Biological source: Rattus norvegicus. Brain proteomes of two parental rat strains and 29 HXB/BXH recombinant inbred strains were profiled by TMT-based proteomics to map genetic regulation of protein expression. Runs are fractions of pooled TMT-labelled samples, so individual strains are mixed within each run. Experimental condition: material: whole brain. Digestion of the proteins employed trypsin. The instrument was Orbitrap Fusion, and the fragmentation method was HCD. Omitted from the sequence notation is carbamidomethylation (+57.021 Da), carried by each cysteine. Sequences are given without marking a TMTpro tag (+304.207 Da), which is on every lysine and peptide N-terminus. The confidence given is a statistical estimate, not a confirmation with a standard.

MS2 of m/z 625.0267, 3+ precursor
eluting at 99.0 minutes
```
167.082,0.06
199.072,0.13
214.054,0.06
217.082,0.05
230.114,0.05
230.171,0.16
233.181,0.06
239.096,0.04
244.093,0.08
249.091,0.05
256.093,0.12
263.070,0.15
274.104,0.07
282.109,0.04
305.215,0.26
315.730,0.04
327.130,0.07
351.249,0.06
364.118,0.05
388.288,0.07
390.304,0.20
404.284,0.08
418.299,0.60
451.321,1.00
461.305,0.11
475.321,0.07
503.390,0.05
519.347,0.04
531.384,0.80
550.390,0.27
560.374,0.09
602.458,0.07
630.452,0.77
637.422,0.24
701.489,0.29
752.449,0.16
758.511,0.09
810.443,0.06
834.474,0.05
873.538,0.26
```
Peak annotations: 451.321 y1, 531.384 b2, 630.452 b3, 418.299 b1, 701.489 b4, 550.390 y2, 873.538 b6, 305.215 cleaved tag, 637.422 y3, 390.304 a1, 752.449 y4, 263.070 int. M[Oxidation]D, 199.072 int. DT-H2O, 256.093 int. GDT-H2O, 758.511 b5, 244.093 int. AGD, 274.104 int. GDT, 602.458 a3, 217.082 int. DT, 503.390 a2, 364.118 int. DTM[Oxidation], 249.091 int. TM[Oxidation]
Best candidate: ILVAGDTM[Oxidation]DSVK
How sure: 99%
Theoretical neutral mass: 1872.0523 Da
Matched intensity: 83%
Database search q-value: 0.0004
From protein: AP-2 complex subunit alpha-2 (Ap2a2, P18484)
Position in protein: 154-165
Organism: Rattus norvegicus
Precursor neutral mass: 1872.058 Da